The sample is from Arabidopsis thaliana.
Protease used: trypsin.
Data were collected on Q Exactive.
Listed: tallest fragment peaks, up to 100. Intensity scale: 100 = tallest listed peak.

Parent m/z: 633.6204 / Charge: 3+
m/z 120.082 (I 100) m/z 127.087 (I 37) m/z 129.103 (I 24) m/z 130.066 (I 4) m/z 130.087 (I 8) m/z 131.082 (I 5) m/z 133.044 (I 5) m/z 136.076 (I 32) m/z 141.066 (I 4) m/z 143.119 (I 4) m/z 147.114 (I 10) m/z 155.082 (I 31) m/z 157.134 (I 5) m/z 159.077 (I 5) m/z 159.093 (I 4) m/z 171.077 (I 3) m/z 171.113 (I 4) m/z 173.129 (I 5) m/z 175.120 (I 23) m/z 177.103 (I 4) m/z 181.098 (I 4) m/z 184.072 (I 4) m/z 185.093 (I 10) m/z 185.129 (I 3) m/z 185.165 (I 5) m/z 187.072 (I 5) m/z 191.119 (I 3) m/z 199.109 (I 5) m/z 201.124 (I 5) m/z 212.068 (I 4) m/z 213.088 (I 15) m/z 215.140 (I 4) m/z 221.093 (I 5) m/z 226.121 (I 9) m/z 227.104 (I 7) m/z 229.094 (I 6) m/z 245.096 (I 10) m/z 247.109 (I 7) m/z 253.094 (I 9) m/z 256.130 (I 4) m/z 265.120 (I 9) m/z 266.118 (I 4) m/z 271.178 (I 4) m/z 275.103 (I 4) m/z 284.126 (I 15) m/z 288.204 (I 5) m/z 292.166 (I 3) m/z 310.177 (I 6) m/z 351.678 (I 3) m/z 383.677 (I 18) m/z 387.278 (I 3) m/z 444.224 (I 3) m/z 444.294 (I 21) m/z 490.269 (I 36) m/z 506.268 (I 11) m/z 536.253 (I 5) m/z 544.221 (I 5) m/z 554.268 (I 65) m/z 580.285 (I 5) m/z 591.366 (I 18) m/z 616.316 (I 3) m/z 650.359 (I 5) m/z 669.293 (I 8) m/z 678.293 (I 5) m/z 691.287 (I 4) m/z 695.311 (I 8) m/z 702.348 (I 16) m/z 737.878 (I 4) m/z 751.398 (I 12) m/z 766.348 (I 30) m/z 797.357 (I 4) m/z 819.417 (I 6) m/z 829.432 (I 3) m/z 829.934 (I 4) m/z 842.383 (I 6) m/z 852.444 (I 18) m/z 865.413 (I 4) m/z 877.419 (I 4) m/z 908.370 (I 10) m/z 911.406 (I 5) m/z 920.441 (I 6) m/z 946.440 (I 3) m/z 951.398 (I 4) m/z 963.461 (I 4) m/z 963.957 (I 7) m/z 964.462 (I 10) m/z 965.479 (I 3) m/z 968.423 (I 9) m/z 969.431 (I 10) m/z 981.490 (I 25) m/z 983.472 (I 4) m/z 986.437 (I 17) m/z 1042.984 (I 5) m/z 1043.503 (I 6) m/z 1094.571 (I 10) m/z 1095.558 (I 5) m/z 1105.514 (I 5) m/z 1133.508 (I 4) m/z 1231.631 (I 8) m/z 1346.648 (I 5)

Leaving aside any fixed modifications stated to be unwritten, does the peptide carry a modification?
Yes, the peptide is modified: oxidation on M14.

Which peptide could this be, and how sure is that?
NNTIHDFSGFPDPM[+15.9949]YK
ID confidence: 99%

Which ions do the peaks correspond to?
120.082: imm. F
129.103: y1-H2O
130.087: y1-NH3
136.076: imm. Y
147.114: y1
212.068: b2-NH3
229.094: b2
292.166: y2-H2O
310.177: y2
351.678: y6-CH4SO 2+
383.677: y6 2+
490.269: y4-CH4SO
536.253: y4-H2O
554.268: y4
580.285: b5
669.293: y5
678.293: b6-NH3
695.311: b6
702.348: y6-CH4SO
766.348: y6
842.383: b7
911.406: b8-H2O
968.423: b9-H2O
969.431: b9-H2O isotope
986.437: b9
1105.514: a10
1133.508: b10

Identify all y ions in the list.
y1, y2, y4, y5 and y6.

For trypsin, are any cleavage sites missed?
No missed cleavages.